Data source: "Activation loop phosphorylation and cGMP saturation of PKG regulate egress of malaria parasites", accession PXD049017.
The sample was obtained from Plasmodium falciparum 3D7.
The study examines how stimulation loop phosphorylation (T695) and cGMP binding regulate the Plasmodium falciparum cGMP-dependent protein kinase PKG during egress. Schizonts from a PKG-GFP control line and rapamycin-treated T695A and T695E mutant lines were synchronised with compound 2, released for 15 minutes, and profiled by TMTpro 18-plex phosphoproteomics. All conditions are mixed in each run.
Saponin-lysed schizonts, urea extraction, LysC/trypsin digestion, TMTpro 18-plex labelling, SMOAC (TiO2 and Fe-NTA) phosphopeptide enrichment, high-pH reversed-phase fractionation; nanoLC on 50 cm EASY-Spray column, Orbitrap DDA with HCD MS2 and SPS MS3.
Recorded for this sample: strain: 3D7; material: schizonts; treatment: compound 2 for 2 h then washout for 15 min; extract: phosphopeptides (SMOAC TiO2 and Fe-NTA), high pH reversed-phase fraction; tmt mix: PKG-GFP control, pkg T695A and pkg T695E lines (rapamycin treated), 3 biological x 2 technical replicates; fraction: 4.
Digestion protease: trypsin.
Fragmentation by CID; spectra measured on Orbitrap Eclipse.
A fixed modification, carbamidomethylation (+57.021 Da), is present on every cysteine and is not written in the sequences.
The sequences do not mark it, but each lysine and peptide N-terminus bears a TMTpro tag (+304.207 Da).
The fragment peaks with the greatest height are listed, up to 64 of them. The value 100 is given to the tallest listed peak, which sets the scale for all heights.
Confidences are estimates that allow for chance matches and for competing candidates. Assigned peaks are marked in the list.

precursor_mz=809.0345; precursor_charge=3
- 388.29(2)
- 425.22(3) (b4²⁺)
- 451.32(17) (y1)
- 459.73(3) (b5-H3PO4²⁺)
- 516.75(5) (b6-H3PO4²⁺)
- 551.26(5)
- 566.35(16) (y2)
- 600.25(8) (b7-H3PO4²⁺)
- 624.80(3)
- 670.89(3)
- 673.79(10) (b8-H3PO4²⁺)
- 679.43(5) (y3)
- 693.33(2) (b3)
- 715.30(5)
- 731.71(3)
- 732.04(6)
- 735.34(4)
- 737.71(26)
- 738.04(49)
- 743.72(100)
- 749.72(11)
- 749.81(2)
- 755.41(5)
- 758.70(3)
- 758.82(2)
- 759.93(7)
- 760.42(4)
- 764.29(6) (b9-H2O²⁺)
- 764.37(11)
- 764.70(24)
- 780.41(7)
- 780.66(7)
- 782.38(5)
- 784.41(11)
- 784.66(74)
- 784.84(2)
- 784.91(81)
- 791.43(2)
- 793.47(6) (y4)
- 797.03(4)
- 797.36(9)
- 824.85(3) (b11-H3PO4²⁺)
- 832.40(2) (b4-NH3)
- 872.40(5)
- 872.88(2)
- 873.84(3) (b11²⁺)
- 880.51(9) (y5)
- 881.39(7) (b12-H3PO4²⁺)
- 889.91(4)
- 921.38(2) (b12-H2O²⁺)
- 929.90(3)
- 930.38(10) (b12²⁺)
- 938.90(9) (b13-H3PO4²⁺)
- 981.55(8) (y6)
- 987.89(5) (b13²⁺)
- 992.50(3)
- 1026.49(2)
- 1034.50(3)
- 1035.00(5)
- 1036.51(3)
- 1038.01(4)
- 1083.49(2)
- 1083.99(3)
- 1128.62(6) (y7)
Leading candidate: NCNRS[+79.9663]NS[+79.9663]FTSNIDK
Match probability: 99%
Could also be: none in contention
Formula: C81[13C]14H157N25[15N]4O38P2S
Calculated mass: 2424.0791 Da
Error: +1.0 ppm
Intensity explained: 22%
Taxon: Plasmodium falciparum